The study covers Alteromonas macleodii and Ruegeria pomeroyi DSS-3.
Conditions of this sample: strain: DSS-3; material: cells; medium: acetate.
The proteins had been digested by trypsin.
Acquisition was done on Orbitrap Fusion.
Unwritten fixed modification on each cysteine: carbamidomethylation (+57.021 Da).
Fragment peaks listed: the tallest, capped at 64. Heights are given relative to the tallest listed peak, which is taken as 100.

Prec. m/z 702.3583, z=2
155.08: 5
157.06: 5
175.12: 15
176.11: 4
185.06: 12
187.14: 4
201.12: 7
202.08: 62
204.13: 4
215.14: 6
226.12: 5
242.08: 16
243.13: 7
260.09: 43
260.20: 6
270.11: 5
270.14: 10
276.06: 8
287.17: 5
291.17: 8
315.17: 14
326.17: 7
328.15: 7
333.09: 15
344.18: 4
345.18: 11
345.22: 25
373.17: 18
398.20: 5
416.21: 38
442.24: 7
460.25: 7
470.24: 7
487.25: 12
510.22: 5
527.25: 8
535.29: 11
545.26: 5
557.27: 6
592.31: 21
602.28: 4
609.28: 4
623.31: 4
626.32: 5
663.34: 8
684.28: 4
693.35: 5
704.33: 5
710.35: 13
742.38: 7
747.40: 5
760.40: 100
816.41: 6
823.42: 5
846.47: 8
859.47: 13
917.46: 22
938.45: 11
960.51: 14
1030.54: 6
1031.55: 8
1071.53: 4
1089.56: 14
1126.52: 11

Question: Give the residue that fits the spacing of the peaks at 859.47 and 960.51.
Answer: Difference 101.04, in line with threonine (T) (residue mass 101.05).

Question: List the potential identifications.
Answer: SNIETVPAGPFSGK
Confidence in the match: 99%
Alternatives: none found

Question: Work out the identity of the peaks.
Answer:
204.13 y2
291.17 y3
535.29 y5
592.31 y6
663.34 y7
760.40 y8
859.47 y9
960.51 y10
1089.56 y11
202.08 b2
315.17 b3
545.26 b5
742.38 y8-H2O
185.06 b2-NH3
527.25 b5-H2O
626.32 b6-H2O
287.17 a3
155.08 internal GP
201.12 internal TV
215.14 internal IE-CO
226.12 internal PAG
243.13 internal IE
326.17 internal IET-H2O
344.18 internal IET
470.24 internal PAGPF
557.27 internal PAGPFS
Likely also present: SGDLITITDAPGDK (2+), giving b3 260.09, b4 373.17, y4 416.21, y5 487.25, y6 602.28, y8 816.41, y9 917.46, y10 1030.54